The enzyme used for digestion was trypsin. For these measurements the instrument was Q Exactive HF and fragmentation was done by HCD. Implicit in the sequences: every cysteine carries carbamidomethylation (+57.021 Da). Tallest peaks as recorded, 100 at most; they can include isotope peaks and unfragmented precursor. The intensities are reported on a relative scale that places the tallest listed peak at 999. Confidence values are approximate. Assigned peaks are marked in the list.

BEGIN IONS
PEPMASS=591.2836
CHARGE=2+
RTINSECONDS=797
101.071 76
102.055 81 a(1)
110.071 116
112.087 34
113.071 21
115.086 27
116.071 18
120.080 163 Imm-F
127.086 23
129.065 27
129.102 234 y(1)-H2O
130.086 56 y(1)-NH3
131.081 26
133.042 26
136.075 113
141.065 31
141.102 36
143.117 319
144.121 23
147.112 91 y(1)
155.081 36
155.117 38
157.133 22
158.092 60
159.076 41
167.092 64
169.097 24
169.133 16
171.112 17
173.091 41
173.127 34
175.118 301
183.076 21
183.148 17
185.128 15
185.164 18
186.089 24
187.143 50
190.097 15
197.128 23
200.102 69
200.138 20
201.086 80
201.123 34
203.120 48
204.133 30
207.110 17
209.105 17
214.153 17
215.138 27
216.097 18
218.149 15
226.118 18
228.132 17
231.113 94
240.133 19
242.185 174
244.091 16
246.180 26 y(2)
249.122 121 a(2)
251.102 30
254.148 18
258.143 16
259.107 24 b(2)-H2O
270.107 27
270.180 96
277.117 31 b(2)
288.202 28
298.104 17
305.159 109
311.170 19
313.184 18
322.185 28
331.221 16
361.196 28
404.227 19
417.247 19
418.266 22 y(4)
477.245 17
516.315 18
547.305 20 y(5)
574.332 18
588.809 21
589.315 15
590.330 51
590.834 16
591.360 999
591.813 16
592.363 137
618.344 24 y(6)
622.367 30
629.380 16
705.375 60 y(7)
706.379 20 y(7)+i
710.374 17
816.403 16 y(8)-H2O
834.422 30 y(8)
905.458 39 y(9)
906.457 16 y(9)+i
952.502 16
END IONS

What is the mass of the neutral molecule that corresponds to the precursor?
1180.553 Da, obtained as 2 × (m/z − 1.00728).

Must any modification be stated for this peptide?
No, there is none to report.

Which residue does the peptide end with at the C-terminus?
Lysine, symbol K.

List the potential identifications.
EFAESAEATVK (90%)

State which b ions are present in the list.
b2.

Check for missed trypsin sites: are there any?
There are none.

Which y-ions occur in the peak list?
y1, y2, y4, y5, y6, y7, y8 and y9.